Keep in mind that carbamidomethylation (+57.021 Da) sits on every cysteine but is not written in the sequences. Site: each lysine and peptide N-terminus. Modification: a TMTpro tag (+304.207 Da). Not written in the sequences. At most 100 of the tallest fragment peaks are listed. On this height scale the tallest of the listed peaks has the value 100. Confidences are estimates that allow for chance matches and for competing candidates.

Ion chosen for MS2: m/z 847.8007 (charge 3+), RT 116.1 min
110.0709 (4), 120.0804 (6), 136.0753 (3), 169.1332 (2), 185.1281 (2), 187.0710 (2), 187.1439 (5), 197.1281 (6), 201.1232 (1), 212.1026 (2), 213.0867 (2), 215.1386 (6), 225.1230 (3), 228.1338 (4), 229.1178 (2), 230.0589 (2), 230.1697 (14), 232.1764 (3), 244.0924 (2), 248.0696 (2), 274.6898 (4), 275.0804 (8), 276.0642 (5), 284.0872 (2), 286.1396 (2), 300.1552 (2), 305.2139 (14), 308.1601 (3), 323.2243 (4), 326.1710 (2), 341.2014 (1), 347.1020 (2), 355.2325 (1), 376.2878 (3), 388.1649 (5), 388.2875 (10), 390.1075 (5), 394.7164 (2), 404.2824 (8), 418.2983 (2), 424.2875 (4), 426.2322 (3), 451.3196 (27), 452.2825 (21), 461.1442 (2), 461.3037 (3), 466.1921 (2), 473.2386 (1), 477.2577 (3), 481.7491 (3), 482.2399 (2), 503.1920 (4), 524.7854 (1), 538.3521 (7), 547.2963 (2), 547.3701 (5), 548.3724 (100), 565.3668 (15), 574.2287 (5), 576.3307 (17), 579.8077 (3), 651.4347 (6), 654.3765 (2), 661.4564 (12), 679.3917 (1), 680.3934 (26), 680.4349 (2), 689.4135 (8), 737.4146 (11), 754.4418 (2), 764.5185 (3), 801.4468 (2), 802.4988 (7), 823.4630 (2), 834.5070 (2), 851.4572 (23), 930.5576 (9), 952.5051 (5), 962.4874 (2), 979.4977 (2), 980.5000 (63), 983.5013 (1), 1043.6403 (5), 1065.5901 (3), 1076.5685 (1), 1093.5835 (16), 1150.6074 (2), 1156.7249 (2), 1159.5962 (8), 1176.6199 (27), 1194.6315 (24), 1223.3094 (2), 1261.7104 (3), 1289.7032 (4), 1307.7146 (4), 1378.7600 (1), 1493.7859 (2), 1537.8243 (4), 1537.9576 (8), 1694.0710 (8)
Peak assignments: 548.37: y2; 980.50: b6; 451.32: y1; 1176.62: b8-H2O; 680.39: b3; 1194.63: b8; 851.46: b5; 452.28: b1; 1093.58: b7; 565.37: b2; 305.21: intact tag; 661.46: y3; 737.41: b4; 275.08: CN internal; 197.13: LT-H2O internal; 120.08: imm F; 215.14: LT internal; 952.51: a6; 187.14: LT-CO internal; 388.16: CNL internal; 390.11: DCN internal; 276.06: DC internal; 424.29: a1; 274.69: y2++; 1307.71: b9; 1289.70: b9-H2O; 503.19: DCNL internal; 228.13: NL internal; 1065.59: a7; 823.46: a5; 244.09: NE internal; 347.10: ADC internal; 962.49: b6-H2O; 187.07: AD internal; 248.07: DC-CO internal; 300.16: LAD internal; 185.13: LA internal; 229.12: LD internal; 461.14: ADCN internal; 1493.79: b11; 286.14: LDG internal; 201.12: LD-CO internal; 1378.76: b10
Candidate: FLDGNELTLADCNLLPK (99%)
Chemical formula: C101[13C]14H187N23[15N]4O34S
Theoretical neutral mass: 2540.3806 Da
Error: -0.1 ppm
Share of listed intensity explained: 69%
Backbone bonds with an ion: 14 of 16
From protein: Chloride intracellular channel protein 1 (Clic1, Q9Z1Q5)
Residues: 167-183
Precursor neutral mass: 2540.380 Da

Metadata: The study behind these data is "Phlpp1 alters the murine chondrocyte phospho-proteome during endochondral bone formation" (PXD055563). The biological material was derived from Mus musculus. Conditions of this sample: material: chondrocytes; extract: total protein (unenriched); fraction: 08. Cleavage enzyme: trypsin. Tandem mass spectra were obtained on Orbitrap Fusion Lumos.